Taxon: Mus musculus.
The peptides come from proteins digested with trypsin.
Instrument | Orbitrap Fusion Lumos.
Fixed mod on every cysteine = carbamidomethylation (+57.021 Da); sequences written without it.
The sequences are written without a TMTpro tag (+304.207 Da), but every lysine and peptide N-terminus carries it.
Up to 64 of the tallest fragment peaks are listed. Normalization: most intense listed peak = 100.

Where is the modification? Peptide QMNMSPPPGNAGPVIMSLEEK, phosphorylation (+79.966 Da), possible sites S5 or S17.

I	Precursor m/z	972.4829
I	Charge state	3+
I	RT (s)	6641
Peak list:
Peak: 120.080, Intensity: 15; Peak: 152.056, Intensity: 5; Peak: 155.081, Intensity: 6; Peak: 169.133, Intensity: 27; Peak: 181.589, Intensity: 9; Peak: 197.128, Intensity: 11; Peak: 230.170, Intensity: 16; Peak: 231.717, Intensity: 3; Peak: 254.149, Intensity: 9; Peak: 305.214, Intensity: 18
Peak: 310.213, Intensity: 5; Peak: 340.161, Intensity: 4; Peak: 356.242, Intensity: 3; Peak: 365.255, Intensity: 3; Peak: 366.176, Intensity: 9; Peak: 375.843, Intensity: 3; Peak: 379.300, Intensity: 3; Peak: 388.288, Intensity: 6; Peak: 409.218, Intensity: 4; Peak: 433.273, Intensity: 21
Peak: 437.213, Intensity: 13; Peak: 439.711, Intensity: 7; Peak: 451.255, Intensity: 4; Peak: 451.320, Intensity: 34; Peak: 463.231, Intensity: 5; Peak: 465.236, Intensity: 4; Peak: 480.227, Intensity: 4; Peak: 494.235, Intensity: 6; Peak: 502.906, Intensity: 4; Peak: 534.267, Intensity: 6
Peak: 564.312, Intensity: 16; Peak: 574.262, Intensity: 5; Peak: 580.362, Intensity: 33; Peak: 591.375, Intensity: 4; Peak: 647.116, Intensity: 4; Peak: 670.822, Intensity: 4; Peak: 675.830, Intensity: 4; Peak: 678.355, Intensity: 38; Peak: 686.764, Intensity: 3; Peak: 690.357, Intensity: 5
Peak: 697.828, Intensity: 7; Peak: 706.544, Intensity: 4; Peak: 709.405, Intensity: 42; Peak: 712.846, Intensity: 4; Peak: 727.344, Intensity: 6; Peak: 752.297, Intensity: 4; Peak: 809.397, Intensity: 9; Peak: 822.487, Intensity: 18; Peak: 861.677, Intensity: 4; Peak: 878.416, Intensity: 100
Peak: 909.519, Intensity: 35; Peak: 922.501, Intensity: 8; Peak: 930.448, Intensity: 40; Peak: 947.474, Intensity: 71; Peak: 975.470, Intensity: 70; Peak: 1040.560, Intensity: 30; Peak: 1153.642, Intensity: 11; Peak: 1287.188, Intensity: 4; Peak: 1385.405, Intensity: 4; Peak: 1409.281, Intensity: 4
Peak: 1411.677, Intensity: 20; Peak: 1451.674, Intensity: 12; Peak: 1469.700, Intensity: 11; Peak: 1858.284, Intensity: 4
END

y5 at 909.519, y6 at 1040.560 and y7 at 1153.642 can be matched with the modification on S5, but not with it on S17. It is on S5, making the peptide QMNMS[+79.9663]PPPGNAGPVIMSLEEK.

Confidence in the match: 0.99
Explained peaks: {"b5-98": 878.42, "b6-98": 975.47, "y3": 709.41, "b3": 678.36, "y5": 909.52, "y1": 451.32, "y2": 580.36, "y6": 1040.56, "int PV-28": 169.13, "b1": 433.27, "b11-98": 1411.68, "y4": 822.49, "intact tag": 305.21, "b2": 564.31, "int PPGNA": 437.21, "int PV": 197.13, "y7": 1153.64, "int PPGN": 366.18, "int GPV": 254.15, "b4": 809.40, "int PPPGNA": 534.27, "int PG": 155.08, "int PPGNAG": 494.24, "int PPPGN": 463.23, "int PVI": 310.21, "int PGNA": 340.16}